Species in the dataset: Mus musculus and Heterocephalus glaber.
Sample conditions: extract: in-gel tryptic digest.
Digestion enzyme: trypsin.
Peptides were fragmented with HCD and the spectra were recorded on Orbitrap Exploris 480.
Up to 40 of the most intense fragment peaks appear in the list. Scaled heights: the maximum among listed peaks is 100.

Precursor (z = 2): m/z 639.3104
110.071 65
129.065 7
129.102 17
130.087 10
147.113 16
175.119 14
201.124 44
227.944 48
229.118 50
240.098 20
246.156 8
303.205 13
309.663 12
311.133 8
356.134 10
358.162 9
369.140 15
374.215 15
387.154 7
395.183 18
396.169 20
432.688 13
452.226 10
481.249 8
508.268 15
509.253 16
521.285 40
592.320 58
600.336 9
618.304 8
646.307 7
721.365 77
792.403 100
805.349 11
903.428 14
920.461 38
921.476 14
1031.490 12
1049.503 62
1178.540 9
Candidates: {"VEEQAEAFQAR": "99%"}
Chemical formula: C54H84N16O20
Matched intensity: 61%
Backbone bonds with an ion: 10 of 10
Protein: Apolipoprotein E (APOE, G5CBM7)
Location: 251-261
Species: Heterocephalus glaber
Measured neutral mass: 1276.606 Da
Stretches of unproven order: none
Annotation: 175.119 y1, 201.124 a2, 229.118 b2, 246.156 y2, 358.162 b3, 369.140 int. EEQ-H2O, 374.215 y3, 387.154 int. EEQ, 452.226 y8-NH3 2+, 521.285 y4, 592.320 y5, 721.365 y6, 792.403 y7, 903.428 y8-NH3, 920.461 y8, 1031.490 y9-H2O, 1049.503 y9, 1178.540 y10